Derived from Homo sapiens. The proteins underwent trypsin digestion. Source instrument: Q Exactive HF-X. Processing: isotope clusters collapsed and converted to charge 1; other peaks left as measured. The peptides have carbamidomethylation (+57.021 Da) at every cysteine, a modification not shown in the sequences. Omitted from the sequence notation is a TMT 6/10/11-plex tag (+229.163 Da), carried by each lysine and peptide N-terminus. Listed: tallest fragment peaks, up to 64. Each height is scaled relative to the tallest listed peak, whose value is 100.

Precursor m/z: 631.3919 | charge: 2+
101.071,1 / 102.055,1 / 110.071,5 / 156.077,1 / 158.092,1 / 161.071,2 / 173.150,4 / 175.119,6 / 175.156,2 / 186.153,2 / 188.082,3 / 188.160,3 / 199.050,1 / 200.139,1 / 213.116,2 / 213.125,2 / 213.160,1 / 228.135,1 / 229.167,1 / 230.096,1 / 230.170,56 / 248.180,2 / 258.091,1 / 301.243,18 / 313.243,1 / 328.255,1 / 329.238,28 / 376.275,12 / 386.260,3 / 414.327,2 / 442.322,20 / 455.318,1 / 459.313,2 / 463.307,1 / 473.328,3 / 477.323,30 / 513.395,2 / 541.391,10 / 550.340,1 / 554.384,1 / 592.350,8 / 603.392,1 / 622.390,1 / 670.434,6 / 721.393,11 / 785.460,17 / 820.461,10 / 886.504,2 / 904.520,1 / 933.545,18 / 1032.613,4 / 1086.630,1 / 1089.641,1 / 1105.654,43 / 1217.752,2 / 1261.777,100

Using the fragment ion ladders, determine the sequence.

Precursor m/z 631.3919, charge 2+, neutral mass 1260.769 Da.

y ladder as read from the C-terminus, with water plus a proton (19.018) as the base:
y1 376.275: +357.257 = K(+229.16)
y2 477.323: +101.048 = T
y3 592.350: +115.027 = D
y4 721.393: +129.043 = E
y5 820.461: +99.068 = V
y6 933.545: +113.084 = L/I
End of the y ladder to MH+: 328.23 = V with the terminal +229.16

b ladder (N-terminus first), start = proton (1.007):
b1 329.238: +328.231 = V with the terminal +229.16
b2 442.322: +113.084 = L/I
b3 541.391: +99.069 = V
b4 670.434: +129.043 = E
b5 785.460: +115.026 = D
b6 886.504: +101.044 = T
MH+ - H2O - last b ion: 357.26 = K(+229.16)

The peptide VLVEDTK is the match, with a theoretical mass of 1260.769 Da. The ladders do not distinguish L from I.

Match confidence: 99%
Identified fragments:
* 376.28 = y1
* 477.32 = y2
* 592.35 = y3
* 721.39 = y4
* 820.46 = y5
* 933.55 = y6
* 329.24 = b1
* 442.32 = b2
* 541.39 = b3
* 670.43 = b4
* 785.46 = b5
* 886.50 = b6
* 459.31 = y2-H2O
* 301.24 = a1
* 414.33 = a2
* 513.40 = a3
* 622.39 = parent-H2O++
* 1261.78 = parent
* 213.16 = internal LV
* 102.06 = immonium E
* 230.17 = tag ion